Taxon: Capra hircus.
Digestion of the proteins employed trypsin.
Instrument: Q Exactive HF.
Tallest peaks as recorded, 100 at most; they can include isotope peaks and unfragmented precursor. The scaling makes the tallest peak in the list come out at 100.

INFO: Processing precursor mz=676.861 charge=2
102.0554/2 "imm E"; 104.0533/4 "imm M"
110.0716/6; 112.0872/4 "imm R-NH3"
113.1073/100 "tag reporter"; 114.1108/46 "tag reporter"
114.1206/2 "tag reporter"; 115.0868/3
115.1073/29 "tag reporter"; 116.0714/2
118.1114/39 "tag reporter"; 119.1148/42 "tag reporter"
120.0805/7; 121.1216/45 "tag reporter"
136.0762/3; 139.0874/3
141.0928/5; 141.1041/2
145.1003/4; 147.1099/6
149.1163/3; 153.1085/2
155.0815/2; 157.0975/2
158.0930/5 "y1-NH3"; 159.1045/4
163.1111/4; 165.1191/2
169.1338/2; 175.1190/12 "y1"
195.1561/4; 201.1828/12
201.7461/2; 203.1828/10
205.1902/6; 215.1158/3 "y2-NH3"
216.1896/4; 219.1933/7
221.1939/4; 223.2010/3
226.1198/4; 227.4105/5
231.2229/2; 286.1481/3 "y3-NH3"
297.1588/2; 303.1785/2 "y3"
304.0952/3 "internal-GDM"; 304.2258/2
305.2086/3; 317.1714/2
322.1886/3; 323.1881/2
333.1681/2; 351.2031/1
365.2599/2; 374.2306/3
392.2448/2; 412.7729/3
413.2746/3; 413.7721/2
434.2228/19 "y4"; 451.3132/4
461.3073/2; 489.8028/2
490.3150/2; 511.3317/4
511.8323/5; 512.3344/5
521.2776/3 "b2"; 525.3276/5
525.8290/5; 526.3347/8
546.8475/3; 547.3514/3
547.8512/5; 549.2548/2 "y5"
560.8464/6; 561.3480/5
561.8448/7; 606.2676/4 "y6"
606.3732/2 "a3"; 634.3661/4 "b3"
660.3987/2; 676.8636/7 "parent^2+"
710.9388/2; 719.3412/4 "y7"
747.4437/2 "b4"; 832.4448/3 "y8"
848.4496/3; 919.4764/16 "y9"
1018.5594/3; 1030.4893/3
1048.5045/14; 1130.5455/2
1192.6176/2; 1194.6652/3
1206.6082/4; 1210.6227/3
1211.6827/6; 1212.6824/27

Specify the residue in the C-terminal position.
It is arginine (R).

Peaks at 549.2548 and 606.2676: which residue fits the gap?
Peak-to-peak difference 57.0128; matches glycine (G), residue mass 57.0215.

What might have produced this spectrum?
[+304.2054]-ESLLGDMAGR
Posterior probability: 99%
Could also be: -

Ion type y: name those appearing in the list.
y1, y3, y4, y5, y6, y7, y8 and y9.

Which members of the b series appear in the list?
b2, b3 and b4.